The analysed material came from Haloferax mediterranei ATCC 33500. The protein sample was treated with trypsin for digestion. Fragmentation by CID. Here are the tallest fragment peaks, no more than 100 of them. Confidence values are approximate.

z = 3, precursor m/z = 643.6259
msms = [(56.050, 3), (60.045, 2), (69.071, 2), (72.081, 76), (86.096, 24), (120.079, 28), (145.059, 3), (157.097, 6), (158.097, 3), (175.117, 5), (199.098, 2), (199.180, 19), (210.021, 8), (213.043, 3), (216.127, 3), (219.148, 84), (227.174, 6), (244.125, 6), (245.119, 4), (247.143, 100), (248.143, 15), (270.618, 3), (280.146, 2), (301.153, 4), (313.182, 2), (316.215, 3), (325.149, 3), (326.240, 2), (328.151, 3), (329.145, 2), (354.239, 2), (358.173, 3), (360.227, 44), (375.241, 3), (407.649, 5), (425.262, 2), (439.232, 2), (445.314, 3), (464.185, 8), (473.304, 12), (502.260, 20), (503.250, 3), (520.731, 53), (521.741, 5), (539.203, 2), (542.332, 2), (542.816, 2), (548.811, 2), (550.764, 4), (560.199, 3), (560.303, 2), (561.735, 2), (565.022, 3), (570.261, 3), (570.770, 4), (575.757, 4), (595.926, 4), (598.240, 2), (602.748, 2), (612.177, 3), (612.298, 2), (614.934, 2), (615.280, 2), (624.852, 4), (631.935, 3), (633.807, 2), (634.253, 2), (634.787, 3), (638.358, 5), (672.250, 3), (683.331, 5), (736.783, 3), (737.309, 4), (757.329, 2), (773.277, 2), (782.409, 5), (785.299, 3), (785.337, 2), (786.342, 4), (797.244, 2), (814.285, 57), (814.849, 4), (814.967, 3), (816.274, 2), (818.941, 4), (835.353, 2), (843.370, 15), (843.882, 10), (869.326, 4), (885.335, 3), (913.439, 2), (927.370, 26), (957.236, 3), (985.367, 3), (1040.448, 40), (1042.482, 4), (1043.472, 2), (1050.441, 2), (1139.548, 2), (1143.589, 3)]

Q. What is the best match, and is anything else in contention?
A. SGVGGVDEGEEMVEEHLR
Estimated confidence: very high
Other candidates: none close

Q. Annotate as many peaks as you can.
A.
60.05,a_1
72.08,V immonium
86.10,L/I immonium
145.06,b_2
175.12,y_1
216.13,a_3
244.13,b_3
301.15,b_4
358.17,b_5
425.26,y_3
439.23,b_6-H2O
521.74,y_8²⁺
683.33,y_5
782.41,y_6
786.34,y_13²⁺
814.85,y_14²⁺
843.37,y_15²⁺
913.44,y_7
1042.48,y_8

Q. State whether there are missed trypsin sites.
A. Missed cleavages: none.

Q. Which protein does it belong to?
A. Sulfatase-like protein (aslA, I3R4Y0), residues 431 to 448.

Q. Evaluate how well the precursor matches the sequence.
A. Calculated m/z: 643.6267; error: -1.2 ppm.

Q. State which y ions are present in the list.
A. y1, y3, y5, y6, y7, y8, y13, y14 and y15.